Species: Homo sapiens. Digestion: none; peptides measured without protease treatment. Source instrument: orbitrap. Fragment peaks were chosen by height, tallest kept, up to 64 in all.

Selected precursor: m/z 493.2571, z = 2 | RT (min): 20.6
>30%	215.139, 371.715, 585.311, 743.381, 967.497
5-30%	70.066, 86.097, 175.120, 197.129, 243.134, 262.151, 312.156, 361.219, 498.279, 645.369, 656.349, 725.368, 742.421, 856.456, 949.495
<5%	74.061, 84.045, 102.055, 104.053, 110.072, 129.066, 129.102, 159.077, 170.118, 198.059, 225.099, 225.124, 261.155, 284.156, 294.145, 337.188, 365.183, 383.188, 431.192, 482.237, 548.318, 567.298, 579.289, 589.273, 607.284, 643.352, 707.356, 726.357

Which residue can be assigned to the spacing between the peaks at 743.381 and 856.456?
Measured gap 113.075 versus residue mass 113.084: a match to leucine or isoleucine (L/I).

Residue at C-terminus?
Arginine (R).

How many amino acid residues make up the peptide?
It has 9 residues.

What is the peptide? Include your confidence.
1. EISASHVSR (0.99)

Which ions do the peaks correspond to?
84.045 imm. E-H2O, 86.097 imm. L/I, 102.055 a1, 110.072 imm. H, 159.077 internal-SA, 175.120 y1, 215.139 a2, 225.099 internal-SH, 225.124 b2-H2O, 243.134 b2, 262.151 y2, 284.156 y5-H2O(2+), 312.156 b3-H2O, 361.219 y3, 498.279 y4, 567.298 y5-H2O, 585.311 y5, 607.284 b6-H2O, 656.349 y6, 725.368 y7-H2O, 726.357 y7-NH3, 743.381 y7, 856.456 y8

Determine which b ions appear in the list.
b2.

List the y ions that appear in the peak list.
y1, y2, y3, y4, y5, y6, y7 and y8.

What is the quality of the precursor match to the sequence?
The error is +0.8 ppm, given a calculated m/z of 493.2567.

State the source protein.
Ropporin-1A (ROPN1, Q9HAT0), residues 174 to 182.